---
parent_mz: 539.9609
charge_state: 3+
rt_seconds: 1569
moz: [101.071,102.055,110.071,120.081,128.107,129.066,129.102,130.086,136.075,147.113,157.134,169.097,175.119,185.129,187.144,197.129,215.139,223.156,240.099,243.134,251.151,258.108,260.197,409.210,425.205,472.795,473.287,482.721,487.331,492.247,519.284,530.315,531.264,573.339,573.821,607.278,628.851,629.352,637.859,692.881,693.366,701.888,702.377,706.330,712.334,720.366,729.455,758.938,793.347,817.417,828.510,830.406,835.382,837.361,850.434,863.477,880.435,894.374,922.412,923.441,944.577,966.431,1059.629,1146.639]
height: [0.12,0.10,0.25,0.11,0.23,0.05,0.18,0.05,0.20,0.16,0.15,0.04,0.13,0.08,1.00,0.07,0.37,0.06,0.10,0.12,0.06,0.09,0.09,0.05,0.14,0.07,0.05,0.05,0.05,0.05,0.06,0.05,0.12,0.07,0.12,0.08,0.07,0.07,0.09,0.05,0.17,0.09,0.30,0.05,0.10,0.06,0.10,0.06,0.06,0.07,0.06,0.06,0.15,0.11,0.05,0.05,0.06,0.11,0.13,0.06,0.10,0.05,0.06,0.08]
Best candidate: TLEQSN[Deamidated]SKLEVQIK
Probability correct: 0.95
Calculated mass: 1616.8621 Da
Precursor error: -0.8 ppm
Matched intensity: 52%
Protein match: Keratin, type I cytoskeletal 20 (KRT20, P35900)
Residues: 90-103
Measured neutral mass: 1616.861 Da
Order taken from the database: T1-L2, S7-K8, L9-E10, V11-Q12
Fragment assignments: imm. Q at 101.071, imm. E at 102.055, y1-H2O at 129.102, y1-NH3 at 130.086, y1 at 147.113, a2 at 187.144, b2-H2O at 197.129, b2 at 215.139, int(EQ-H2O) at 240.099, int(LE) at 243.134, int(EQ) at 258.108, y2 at 260.197, y8²⁺ at 472.795, y4 at 487.331, y9²⁺ at 530.315, y10²⁺ at 573.821, y11-H2O²⁺ at 628.851, y11-H2O²⁺ M+1 at 629.352, y11²⁺ at 637.859, y12-H2O²⁺ at 693.366, y12²⁺ at 702.377, y6 at 729.455, y8 at 944.577, y10 at 1146.639

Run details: The origin of the sample is Homo sapiens. Enzymatic digestion was performed using trypsin. Dissociation method: HCD.